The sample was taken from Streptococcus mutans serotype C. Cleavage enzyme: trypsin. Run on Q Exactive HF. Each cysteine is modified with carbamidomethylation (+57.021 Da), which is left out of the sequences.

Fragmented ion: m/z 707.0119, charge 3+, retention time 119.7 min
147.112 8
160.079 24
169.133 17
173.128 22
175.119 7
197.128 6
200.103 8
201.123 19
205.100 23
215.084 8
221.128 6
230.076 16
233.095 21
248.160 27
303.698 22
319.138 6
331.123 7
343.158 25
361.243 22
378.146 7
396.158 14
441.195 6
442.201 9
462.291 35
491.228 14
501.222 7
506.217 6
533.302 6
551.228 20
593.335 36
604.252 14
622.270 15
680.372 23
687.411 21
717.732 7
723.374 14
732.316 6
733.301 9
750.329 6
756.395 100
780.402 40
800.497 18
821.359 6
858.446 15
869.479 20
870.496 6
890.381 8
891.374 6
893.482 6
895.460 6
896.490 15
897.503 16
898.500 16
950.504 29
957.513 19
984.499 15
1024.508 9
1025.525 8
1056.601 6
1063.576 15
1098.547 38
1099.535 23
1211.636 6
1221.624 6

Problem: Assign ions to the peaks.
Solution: y1 (147.112), y2 (248.160), y3 (361.243), y4 (462.291), y5 (593.335), y6 (756.395), y7 (869.479), y8 (984.499), y9 (1098.547), y10 (1211.636), b2 (233.095), b5 (551.228), b7 (750.329), b8 (821.359), b2-H2O (215.084), b6-H2O (604.252), b7-H2O (732.316), b7-NH3 (733.301), b9-H2O (890.381), a2 (205.100), int(SL-CO) (173.128), int(AQ) (200.103), int(SL) (201.123), int(ND) (230.076), int(FGN) (319.138), int(LND) (343.158), int(YMT-H2O) (378.146), int(YMT) (396.158)

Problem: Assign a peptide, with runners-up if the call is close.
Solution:
* MTFGNAQASLNDIYMTLTK: 0.99

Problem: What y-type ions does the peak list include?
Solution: y1, y2, y3, y4, y5, y6, y7, y8, y9 and y10.